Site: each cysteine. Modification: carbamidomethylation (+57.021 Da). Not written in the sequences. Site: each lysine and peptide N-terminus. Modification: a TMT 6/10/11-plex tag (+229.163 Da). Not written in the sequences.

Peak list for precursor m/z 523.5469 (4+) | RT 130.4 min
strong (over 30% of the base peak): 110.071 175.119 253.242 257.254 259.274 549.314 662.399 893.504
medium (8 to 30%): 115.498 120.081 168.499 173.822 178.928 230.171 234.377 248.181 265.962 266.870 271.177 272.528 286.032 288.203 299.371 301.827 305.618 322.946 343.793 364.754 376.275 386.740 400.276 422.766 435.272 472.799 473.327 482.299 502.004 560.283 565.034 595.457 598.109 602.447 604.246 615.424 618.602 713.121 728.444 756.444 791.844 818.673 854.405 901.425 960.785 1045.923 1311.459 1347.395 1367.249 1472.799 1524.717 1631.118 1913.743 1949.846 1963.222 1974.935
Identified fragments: 175.119: y1 +R | 288.203: y2 +L | 435.272: y3 +F | 549.314: y4 +N | 662.399: y5 +L | 400.276: b2 +LG | 756.444: b5 +INE | 893.504: b6 +H | 271.177: y2-NH3 | 110.071: immonium H | 120.081: immonium F | 230.171: whole tag
Peptide: LGINEHHSAQILNFLR
Estimated confidence: confident
Modifications: only the fixed ones | Matched intensity: 34% | Bonds covered: 8 of 15 | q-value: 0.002 | Protein: Leucine zipper transcription factor-like protein 1 (MGAL_10B078269, A0A8B6EUH6) | Residues: 5-20 | Species: Mytilus galloprovincialis | Order taken from the database: L1-G2, I3-E5, H7-I11

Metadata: Species sampled: Mytilus galloprovincialis. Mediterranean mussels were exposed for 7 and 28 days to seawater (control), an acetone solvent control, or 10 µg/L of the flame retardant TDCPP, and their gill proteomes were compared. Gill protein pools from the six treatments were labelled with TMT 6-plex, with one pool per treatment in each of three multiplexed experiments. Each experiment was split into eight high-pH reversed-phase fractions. Digestion enzyme: trypsin. Spectra from LTQ Orbitrap Elite.